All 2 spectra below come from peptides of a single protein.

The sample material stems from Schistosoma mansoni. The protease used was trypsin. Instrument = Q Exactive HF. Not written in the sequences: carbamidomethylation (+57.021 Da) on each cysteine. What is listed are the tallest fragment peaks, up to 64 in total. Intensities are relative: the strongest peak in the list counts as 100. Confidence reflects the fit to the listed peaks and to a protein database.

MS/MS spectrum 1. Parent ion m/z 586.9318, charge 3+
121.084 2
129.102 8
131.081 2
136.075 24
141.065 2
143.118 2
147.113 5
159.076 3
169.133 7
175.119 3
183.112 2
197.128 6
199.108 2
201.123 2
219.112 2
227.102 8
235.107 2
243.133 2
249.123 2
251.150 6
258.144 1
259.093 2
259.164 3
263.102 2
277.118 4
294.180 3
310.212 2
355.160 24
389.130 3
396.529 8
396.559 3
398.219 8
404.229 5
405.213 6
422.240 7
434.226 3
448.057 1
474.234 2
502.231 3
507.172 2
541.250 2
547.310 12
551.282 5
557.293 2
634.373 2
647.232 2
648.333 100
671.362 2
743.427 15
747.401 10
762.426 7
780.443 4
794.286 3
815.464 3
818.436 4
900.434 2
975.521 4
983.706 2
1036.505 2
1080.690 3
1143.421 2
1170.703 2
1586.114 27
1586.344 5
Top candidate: GTDDFEEFAVPEQFK
Confidence: very high, 99%
Next best: none
Fragment annotation: 147.113: y1+ | 294.180: y2+ | 422.240: y3+ | 551.282: y4+ | 648.333: y5+ | 747.401: y6+ | 818.436: y7+ | 159.076: b2+ | 389.130: b4+ | 794.286: b7+ | 129.102: y1-H2O+ | 404.229: y3-H2O+ | 405.213: y3-NH3+ | 141.065: b2-H2O+ | 647.232: b6-H2O+ | 131.081: a2+ | 355.160: int(PEQ) | 502.231: int(PEQF) | 507.172: int(DDFE)
Probably mixed in: IHFPLATYAPVISAEK (3+, m/z 586.33): 251.150: b2+ | 398.219: b3+ | 434.226: y4+ | 547.310: y5+ | 743.427: y7+ | 780.443: b7+

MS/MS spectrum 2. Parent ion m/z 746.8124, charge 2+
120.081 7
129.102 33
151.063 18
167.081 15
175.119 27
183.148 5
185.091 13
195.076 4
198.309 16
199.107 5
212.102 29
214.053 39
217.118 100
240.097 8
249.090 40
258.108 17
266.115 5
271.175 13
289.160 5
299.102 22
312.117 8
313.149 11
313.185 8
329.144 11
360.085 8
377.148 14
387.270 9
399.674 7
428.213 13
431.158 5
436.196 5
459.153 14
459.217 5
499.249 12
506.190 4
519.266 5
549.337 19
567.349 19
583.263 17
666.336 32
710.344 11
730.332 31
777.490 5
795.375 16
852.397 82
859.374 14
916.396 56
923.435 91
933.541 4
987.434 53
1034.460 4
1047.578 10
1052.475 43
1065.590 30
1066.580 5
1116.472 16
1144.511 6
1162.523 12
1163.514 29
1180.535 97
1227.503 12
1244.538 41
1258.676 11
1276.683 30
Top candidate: TM[Oxidation]QEAGEFFM[Oxidation]NR
Confidence: very high, 99%
Next best: none
Fragment annotation: 175.119: y1+ | 289.160: y2+ | 436.196: y3+ | 583.263: y4+ | 730.332: y5+ | 859.374: y6+ | 916.396: y7+ | 987.434: y8+ | 1116.472: y9+ | 1244.538: y10+ | 249.090: b2+ | 377.148: b3+ | 506.190: b4+ | 519.266: y4-CH4SO+ | 666.336: y5-CH4SO+ | 795.375: y6-CH4SO+ | 852.397: y7-CH4SO+ | 923.435: y8-CH4SO+ | 1052.475: y9-CH4SO+ | 1180.535: y10-CH4SO+ | 1227.503: y10-NH3+ | 185.091: b2-CH4SO+ | 313.149: b3-CH4SO+ | 240.097: int(EAG-H2O) | 258.108: int(EAG) | 329.144: int(QEA) | 120.081: immonium F
Probably mixed in: ELKPVPISSNPNPT (2+, m/z 746.90): 217.118: y2+ | 428.213: y4+ | 567.349: b5+ | 777.490: b7+ | 1065.590: b10+ | 1276.683: b12+

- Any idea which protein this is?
  Adenylyl cyclase-associated protein (G4LVI8).

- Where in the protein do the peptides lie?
  TMQEAGEFFMNR (156-167), GTDDFEEFAVPEQFK (448-462).

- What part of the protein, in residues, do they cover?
  covered=27; length=478 residues; coverage=6%